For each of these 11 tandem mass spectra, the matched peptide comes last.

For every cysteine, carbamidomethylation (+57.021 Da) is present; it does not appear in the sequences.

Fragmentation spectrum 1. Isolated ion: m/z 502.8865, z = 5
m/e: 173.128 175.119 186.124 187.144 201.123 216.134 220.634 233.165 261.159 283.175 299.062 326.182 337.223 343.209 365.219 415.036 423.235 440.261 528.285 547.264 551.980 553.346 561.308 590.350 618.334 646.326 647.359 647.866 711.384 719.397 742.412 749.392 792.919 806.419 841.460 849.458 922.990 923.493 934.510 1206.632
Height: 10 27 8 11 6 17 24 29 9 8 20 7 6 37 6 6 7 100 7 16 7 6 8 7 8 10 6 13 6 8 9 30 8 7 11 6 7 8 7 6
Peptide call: FISKPNEVHKHPPAVYLLPPAR
Confidence: very likely, 90%
Peak annotations: int IS-CO at 173.128 | y1 at 175.119 | int IS at 201.123 | int SK at 216.134 | y4(2+) at 220.634 | a2 at 233.165 | b2 at 261.159 | y3-NH3 at 326.182 | y3 at 343.209 | int PPAV at 365.219 | y4-NH3 at 423.235 | y4 at 440.261 | b14(3+) at 528.285 | y5 at 553.346 | b15(3+) at 561.308 | b15(2+) at 841.460 | b16(2+) at 922.990 | b16(2+) iso1 at 923.493

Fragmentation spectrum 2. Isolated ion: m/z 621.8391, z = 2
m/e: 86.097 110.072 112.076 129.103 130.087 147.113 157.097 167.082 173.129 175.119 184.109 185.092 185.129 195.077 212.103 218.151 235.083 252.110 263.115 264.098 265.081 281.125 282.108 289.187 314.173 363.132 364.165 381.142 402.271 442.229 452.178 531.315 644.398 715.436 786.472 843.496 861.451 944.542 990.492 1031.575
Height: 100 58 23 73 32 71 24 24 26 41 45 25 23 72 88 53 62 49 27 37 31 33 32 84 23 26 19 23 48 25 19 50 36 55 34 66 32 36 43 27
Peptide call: NPSTGAAIEIAAK
Confidence: near certain, 99%
Peak annotations: imm L/I at 86.097 | y1-H2O at 129.103 | y1-NH3 at 130.087 | y1 at 147.113 | int PS-CO at 157.097 | int PS-H2O at 167.082 | a2 at 184.109 | int PS at 185.092 | int AI at 185.129 | b2-NH3 at 195.077 | b2 at 212.103 | y2 at 218.151 | b3-H2O at 281.125 | b3-NH3 at 282.108 | y3 at 289.187 | int AIE at 314.173 | y4 at 402.271 | y5 at 531.315 | y6 at 644.398 | y7 at 715.436 | y8 at 786.472 | y9 at 843.496 | y10 at 944.542 | y11 at 1031.575

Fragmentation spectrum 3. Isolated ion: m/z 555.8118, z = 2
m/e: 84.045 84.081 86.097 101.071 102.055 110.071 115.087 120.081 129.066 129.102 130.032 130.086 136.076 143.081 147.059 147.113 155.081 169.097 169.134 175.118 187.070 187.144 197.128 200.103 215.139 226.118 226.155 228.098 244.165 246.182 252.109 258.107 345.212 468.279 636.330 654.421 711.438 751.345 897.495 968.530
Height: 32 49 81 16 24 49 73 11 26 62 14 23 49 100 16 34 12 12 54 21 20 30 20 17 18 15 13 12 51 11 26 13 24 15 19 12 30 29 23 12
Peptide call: AAAGEGPVLTPK
Confidence: near certain, 99%
Peak annotations: imm E-H2O at 84.045 | imm K-NH3 at 84.081 | imm L/I at 86.097 | imm E at 102.055 | a2 at 115.087 | y1-H2O at 129.102 | y1-NH3 at 130.086 | b2 at 143.081 | y1 at 147.113 | int AAG at 200.103 | y2-H2O at 226.155 | y2 at 244.165 | int AGE at 258.107 | y3 at 345.212 | y6 at 654.421 | y7 at 711.438 | y9 at 897.495 | y10 at 968.530

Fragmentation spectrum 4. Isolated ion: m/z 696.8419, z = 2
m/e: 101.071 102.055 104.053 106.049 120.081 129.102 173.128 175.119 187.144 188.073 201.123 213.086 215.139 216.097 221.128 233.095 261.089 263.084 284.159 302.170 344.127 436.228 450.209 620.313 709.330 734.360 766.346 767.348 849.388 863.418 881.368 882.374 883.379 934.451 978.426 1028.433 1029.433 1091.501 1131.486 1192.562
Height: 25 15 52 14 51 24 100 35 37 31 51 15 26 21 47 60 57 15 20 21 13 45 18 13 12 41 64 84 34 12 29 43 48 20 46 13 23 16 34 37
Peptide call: TVTLEDNGIGMSR
Confidence: near certain, 99%
Peak annotations: imm E at 102.055 | imm M at 104.053 | a2 at 173.128 | y1 at 175.119 | b2 at 201.123 | b3-H2O at 284.159 | b3 at 302.170 | y4 at 450.209 | y6 at 620.313 | y7 at 734.360 | y8 at 849.388 | y9 at 978.426 | y10 at 1091.501 | y11 at 1192.562

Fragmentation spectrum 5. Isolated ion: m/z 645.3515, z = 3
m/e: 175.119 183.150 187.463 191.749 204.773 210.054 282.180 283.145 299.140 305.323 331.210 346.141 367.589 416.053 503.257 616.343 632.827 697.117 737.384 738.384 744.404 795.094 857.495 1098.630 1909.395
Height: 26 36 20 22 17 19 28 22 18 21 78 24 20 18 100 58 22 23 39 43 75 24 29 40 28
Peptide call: VDTFYPIAGLIQIGDGVR
Confidence: very likely, 90%
Peak annotations: y1 at 175.119 | int PIA at 282.180 | y3 at 331.210 | y5 at 503.257 | y6 at 616.343 | y7 at 744.404 | y8 at 857.495 | y11 at 1098.630

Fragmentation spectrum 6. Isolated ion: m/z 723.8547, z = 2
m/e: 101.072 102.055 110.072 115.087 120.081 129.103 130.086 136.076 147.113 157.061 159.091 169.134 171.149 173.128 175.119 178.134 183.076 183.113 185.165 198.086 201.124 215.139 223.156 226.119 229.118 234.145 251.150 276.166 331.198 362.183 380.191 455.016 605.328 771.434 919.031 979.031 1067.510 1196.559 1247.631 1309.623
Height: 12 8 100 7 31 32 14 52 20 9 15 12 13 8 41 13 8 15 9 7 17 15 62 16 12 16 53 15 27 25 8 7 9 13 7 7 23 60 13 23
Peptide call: HLEWFEVTETR
Confidence: near certain, 99%
Peak annotations: imm E at 102.055 | imm H at 110.072 | imm F at 120.081 | imm W at 159.091 | int VT-CO at 173.128 | y1 at 175.119 | int VT-H2O at 183.113 | int VT at 201.124 | a2 at 223.156 | int EV at 229.118 | b2 at 251.150 | y2 at 276.166 | b3-H2O at 362.183 | b3 at 380.191 | y5 at 605.328 | y8 at 1067.510 | y9 at 1196.559 | y10 at 1309.623

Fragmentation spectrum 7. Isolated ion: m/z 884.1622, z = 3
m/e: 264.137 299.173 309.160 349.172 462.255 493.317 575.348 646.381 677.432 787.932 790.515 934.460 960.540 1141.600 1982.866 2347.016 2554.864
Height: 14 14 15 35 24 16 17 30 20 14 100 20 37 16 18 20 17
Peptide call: KGPPLIAIPTTAGTGSEVTNVAILSDK
Confidence: very likely, 90%
Peak annotations: y3 at 349.172 | y4 at 462.255 | b5 at 493.317 | y5 at 575.348 | y6 at 646.381 | b7 at 677.432 | b17-NH3(2+) at 787.932 | b8 at 790.515 | y9 at 960.540

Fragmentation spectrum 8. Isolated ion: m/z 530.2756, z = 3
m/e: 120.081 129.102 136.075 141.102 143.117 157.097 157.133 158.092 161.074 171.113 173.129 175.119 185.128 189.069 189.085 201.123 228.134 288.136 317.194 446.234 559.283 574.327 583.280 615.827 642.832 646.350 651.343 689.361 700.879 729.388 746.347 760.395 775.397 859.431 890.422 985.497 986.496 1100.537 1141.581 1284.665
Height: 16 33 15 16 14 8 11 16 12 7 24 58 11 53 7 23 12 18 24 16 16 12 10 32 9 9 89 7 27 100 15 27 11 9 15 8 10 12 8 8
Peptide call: MGVALARDESIEAAR
Confidence: near certain, 99%
Peak annotations: int GV-CO at 129.102 | int VA-CO at 143.117 | int GV at 157.097 | int AL-CO at 157.133 | y1-NH3 at 158.092 | a2 at 161.074 | int VA at 171.113 | int SI-CO at 173.129 | y1 at 175.119 | int AL at 185.128 | b2 at 189.069 | int SI at 201.123 | int GVA at 228.134 | b3 at 288.136 | y3 at 317.194 | y4 at 446.234 | y10(2+) at 559.283 | y11(2+) at 615.827 | y12-NH3(2+) at 642.832 | y6 at 646.350 | y12(2+) at 651.343 | y13(2+) at 700.879 | y14(2+) at 729.388 | y7 at 775.397 | y8 at 890.422 | y10-NH3 at 1100.537 | y12-NH3 at 1284.665

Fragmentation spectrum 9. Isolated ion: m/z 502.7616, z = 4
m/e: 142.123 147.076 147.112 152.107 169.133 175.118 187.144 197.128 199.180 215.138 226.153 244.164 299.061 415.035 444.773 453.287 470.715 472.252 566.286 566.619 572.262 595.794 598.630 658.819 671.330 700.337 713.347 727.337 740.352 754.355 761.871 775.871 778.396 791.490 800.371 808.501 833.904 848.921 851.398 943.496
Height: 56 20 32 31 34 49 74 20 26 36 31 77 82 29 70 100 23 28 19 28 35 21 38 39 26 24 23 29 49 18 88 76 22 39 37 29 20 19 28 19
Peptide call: LTPPRENQEPPRDYAPK
Confidence: very likely, 90%
Peak annotations: y1 at 147.112 | a2 at 187.144 | b2-H2O at 197.128 | b2 at 215.138 | y2-H2O at 226.153 | y2 at 244.164 | y8(2+) at 472.252 | y14(3+) at 566.286 | y14(3+) iso1 at 566.619 | y15(3+) at 598.630 | int PPRDYA at 700.337 | y14(2+) at 848.921 | y8 at 943.496

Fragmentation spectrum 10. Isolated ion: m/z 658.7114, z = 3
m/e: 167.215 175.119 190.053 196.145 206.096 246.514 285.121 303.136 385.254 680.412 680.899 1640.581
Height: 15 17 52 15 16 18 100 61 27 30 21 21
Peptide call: (ac)-M(ox)LAQLPPALQNLQLPLR
Confidence: very likely, 90%
Peak annotations: y1 at 175.119 | b1 at 190.053 | b2-H2O at 285.121 | b2 at 303.136 | y3 at 385.254 | y12(2+) at 680.412

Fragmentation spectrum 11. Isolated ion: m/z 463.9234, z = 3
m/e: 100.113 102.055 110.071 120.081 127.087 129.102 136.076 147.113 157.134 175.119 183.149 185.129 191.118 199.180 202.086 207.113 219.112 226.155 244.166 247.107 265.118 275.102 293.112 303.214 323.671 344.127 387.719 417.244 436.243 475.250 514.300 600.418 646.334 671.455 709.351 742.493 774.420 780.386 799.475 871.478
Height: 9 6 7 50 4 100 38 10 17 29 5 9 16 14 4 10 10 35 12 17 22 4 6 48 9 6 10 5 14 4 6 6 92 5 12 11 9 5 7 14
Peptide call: EYIIPKPMDKR
Confidence: near certain, 99%
Peak annotations: a1 at 102.055 | imm Y at 136.076 | y1 at 175.119 | int PK at 226.155 | a2 at 265.118 | b2-H2O at 275.102 | b2 at 293.112 | y2 at 303.214 | y5(2+) at 323.671 | int PMD at 344.127 | y6(2+) at 387.719 | y7(2+) at 436.243 | y5 at 646.334 | y6 at 774.420 | y7 at 871.478

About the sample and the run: The enzyme used for digestion was trypsin. Fragmentation by HCD; spectra measured on Q Exactive.